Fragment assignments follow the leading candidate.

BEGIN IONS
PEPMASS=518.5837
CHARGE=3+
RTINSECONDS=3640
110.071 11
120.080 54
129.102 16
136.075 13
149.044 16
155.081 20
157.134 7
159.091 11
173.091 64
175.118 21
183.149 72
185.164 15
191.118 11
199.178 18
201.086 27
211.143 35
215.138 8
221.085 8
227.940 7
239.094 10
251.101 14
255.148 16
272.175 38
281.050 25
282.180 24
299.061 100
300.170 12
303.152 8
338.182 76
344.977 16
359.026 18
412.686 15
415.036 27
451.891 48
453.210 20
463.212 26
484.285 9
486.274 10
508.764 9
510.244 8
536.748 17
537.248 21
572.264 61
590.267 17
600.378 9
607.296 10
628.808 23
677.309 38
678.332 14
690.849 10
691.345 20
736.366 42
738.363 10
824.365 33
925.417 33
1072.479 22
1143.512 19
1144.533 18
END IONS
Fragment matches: nothing assigned
Proposed peptide: unknown
Observed mass: 1552.729 Da

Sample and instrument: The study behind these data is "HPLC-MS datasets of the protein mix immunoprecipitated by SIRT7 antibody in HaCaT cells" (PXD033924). The sample material stems from Homo sapiens. Conditions of this sample: strain: HaCaT; material: keratinocyte cell lysate; medium: DMEM with 10% fetal bovine serum. The digesting enzyme was trypsin. Acquired on Orbitrap Fusion with HCD.